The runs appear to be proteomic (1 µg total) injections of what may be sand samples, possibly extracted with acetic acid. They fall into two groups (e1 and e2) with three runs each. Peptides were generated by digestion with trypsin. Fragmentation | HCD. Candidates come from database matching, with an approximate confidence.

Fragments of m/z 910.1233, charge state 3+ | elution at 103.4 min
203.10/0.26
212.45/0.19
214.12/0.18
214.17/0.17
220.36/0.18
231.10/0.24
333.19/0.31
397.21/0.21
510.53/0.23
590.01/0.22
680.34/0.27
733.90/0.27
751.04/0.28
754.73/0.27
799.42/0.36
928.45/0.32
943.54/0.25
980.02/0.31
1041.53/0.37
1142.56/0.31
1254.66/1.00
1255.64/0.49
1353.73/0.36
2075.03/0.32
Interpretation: ALTEQNDDLDFLVNVLEHSIEWK
Chance of being right: 90%
Elemental formula: C122H186N30O41 | Intensity explained: 53% | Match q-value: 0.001 | Stretches of unproven order: A1-F11, N14-V15, H18-E21, W22-K23
Identified fragments: y10 (1254.66); y8 (1041.53); y11 (1353.73); y6 (799.42); y7 (928.45); y2 (333.19); y12^2 (733.90); internal-TE-CO (203.10); internal-TE (231.10); b4-H2O (397.21); internal-VN (214.12)